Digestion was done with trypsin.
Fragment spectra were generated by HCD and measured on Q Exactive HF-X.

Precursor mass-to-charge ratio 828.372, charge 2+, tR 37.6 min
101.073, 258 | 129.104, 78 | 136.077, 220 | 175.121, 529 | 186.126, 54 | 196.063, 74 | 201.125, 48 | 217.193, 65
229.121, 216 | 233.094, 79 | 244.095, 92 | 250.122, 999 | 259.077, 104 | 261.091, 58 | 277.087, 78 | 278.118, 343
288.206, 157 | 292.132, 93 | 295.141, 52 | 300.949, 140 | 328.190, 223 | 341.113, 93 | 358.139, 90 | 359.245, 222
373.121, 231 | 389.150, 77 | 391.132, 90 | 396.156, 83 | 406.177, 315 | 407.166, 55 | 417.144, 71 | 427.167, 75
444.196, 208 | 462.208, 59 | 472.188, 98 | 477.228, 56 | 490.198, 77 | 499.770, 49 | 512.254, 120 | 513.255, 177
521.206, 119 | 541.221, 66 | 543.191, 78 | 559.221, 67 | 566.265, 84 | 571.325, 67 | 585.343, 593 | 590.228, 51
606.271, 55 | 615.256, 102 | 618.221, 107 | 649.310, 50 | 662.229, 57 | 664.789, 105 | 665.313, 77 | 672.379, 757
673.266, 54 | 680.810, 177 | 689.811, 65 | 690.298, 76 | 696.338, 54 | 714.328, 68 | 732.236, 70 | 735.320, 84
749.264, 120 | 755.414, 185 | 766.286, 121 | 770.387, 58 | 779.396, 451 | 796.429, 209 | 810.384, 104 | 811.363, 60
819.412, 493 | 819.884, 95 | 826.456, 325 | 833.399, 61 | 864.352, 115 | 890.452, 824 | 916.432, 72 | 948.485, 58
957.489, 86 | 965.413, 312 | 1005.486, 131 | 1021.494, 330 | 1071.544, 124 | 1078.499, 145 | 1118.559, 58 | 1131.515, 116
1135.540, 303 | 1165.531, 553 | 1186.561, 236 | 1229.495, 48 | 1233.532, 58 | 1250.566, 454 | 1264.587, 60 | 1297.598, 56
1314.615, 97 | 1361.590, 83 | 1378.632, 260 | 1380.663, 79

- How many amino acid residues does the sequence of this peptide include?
  It has 14 residues.

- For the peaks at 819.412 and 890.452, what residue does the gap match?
  Spacing 71.040 -> alanine (A), residue mass 71.037.

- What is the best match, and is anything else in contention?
  NYQDNMAM[Oxidation]SPEAIR
Chance of being right: 0.99

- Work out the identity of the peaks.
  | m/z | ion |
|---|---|
| 101.073 | Q immonium |
| 136.077 | Y immonium |
| 175.121 | y1 |
| 244.095 | int. QD |
| 250.122 | a2 |
| 261.091 | b2-NH3 |
| 278.118 | b2 |
| 288.206 | y2 |
| 292.132 | int. YQ |
| 358.139 | int. QDN |
| 359.245 | y3 |
| 389.150 | b3-NH3 |
| 406.177 | b3 |
| 521.206 | b4 |
| 585.343 | y5 |
| 618.221 | b5-NH3 |
| 672.379 | y6 |
| 680.810 | y12-H2O^2+ |
| 689.811 | y12^2+ |
| 749.264 | b6-NH3 |
| 755.414 | y7-CH4SO |
| 766.286 | b6 |
| 819.412 | y7 |
| 826.456 | y8-CH4SO |
| 890.452 | y8 |
| 957.489 | y9-CH4SO |
| 1021.494 | y9 |
| 1071.544 | y10-CH4SO |
| 1135.540 | y10 |
| 1186.561 | y11-CH4SO |
| 1233.532 | y11-NH3 |
| 1250.566 | y11 |
| 1361.590 | y12-NH3 |
| 1378.632 | y12 |

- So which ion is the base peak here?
  For m/z 250.122, the assignment is a2: the first 2 residues (NY), charge 1+, minus CO.

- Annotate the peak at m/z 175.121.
  What appears at m/z 175.121 is y1, namely the last residue (R), charge 1+.